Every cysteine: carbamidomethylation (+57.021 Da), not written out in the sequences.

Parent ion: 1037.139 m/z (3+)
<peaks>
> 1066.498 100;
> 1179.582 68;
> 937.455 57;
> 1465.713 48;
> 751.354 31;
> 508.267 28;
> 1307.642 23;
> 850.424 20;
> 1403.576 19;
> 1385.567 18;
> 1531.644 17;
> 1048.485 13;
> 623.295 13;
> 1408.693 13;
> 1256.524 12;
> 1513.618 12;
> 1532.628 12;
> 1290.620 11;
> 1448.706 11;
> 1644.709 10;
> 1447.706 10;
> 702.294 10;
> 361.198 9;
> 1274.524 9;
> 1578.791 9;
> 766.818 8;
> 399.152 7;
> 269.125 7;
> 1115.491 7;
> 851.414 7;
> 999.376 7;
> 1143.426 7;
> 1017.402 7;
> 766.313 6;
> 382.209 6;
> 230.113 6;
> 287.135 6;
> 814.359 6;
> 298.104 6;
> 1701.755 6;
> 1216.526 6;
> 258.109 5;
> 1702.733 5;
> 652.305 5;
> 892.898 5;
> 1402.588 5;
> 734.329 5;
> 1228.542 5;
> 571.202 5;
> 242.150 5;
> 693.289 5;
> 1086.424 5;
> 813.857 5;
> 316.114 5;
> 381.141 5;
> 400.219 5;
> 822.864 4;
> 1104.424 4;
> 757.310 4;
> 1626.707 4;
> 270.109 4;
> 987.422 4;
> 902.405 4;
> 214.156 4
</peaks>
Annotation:
361.198  y2
508.267  y3
623.295  y4
751.354  y5
850.424  y6
937.455  y7
1066.498  y8
1179.582  y9
1307.642  y10
1408.693  y11
1465.713  y12
1578.791  y13
316.114  b3
1017.402  b9
1104.424  b10
1274.524  b12
1403.576  b13
702.294  b13^2
1531.644  b14
766.313  b14^2
1644.709  b15
822.864  b15^2
1701.755  b16
734.329  y5-NH3
1048.485  y8-H2O
1290.620  y10-NH3
1447.706  y12-H2O
298.104  b3-H2O
399.152  b4-H2O
571.202  b6-H2O
999.376  b9-H2O
1086.424  b10-H2O
1143.426  b11-H2O
1256.524  b12-H2O
1385.567  b13-H2O
693.289  b13-H2O^2
1513.618  b14-H2O
757.310  b14-H2O^2
1626.707  b15-H2O
813.857  b15-H2O^2
814.359  b15-NH3^2
892.898  b17-H2O^2
214.156  QL-CO internal
230.113  TQ internal
242.150  QL internal
258.109  EQ internal
269.125  GTQ-H2O internal
287.135  GTQ internal
400.219  QLGT internal
766.818  b14^2 iso1
1448.706  y12-H2O iso1
ID: EGETGDQYHSGLEQLGTQIESVQDFWR
Reliability: 99%
Other possibilities: none
Chemical formula: C134H197N37O49; Calculated mass: 3108.4061 Da; Share of listed intensity explained: 90%; Bond coverage: 17 of 26; Taxon: Gibberella zeae; Observed mass: 3108.395 Da; Residues the ladder does not order: E1-E3, T4-H9, G11-L12, W26-R27

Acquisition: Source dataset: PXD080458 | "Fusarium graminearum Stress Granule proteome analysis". Organism: Fusarium graminearum. Sample details: extract: stress granule-enriched fraction. The proteins had been digested by trypsin. Instrument of acquisition: Q Exactive.